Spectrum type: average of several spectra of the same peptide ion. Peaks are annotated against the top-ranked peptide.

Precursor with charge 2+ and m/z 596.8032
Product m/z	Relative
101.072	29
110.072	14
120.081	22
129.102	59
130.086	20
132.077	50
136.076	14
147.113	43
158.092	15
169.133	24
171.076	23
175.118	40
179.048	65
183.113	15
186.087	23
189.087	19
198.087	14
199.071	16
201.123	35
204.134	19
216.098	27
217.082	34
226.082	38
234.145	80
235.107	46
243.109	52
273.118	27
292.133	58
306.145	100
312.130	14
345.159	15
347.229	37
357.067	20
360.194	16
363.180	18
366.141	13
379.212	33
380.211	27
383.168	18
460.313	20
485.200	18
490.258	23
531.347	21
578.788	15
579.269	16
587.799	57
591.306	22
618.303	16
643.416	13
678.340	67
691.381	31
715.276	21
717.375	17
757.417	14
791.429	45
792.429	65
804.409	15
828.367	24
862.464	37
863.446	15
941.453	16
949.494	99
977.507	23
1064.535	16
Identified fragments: 147.113 (y1+) | 234.145 (y2+) | 347.229 (y3+) | 460.313 (y4+) | 531.347 (y5+) | 691.381 (y6+) | 792.429 (y7+) | 977.507 (y9+) | 1064.535 (y10+) | 216.098 (b2+) | 273.118 (b3+) | 129.102 (y1-H2O+) | 130.086 (y1-NH3+) | 198.087 (b2-H2O+) | 199.071 (b2-NH3+) | 383.168 (b4-H2O+) | 485.200 (b5-NH3+) | 715.276 (b7-H2O+) | 828.367 (b8-H2O+) | 941.453 (b9-H2O+) | 101.072 (a1+) | 587.799 (p-H2O++) | 345.159 (int. C(cam)AL)
Proposed sequence: QSGQTC(cam)ALLSK
Probability: 0.99
Also possible: none in contention
Modifications: carbamidomethylation on C6; Molecular formula: C48H85N15O18S; Monoisotopic mass: 1191.5918 Da; Backbone bonds with an ion: 10 of 10; Organism: Escherichia coli; Stretches of unproven order: none

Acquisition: The material is from Escherichia coli. Acquired with HCD fragmentation.